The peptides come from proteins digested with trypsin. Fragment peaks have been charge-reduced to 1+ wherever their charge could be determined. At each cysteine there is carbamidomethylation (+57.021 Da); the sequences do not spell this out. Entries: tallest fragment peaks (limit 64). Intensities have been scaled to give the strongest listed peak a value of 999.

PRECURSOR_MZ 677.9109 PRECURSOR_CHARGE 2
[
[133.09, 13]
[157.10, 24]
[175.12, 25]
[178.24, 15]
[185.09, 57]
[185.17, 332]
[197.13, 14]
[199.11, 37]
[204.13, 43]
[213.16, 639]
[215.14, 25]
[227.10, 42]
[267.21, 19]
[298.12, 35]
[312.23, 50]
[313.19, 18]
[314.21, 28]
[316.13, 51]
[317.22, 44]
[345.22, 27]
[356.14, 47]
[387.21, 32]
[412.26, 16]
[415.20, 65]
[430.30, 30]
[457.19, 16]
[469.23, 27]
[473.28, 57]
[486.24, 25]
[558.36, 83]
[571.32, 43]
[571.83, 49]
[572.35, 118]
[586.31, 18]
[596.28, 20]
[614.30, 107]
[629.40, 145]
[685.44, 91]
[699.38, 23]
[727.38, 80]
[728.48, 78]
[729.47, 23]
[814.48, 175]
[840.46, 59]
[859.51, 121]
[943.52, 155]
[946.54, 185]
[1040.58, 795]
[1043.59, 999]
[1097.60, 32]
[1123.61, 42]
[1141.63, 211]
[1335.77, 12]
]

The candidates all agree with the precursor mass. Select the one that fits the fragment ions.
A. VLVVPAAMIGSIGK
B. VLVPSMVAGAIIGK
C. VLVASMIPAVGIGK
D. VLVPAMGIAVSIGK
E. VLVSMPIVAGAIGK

(B)
b and y ions matched: 6 for A, 10 for B, 6 for C, 7 for D and 6 for E.

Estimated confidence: 99%
Explained peaks:
157.10 → internal-PS-CO
185.09 → internal-PS
185.17 → a2
197.13 → internal-VP
204.13 → y2
213.16 → b2
298.12 → internal-PSM-H2O
312.23 → b3
313.19 → internal-AGAI
316.13 → internal-PSM
317.22 → y3
415.20 → internal-VPSM
430.30 → y4
486.24 → internal-PSMVA
558.36 → y6
629.40 → y7
859.51 → y9
946.54 → y10
1043.59 → y11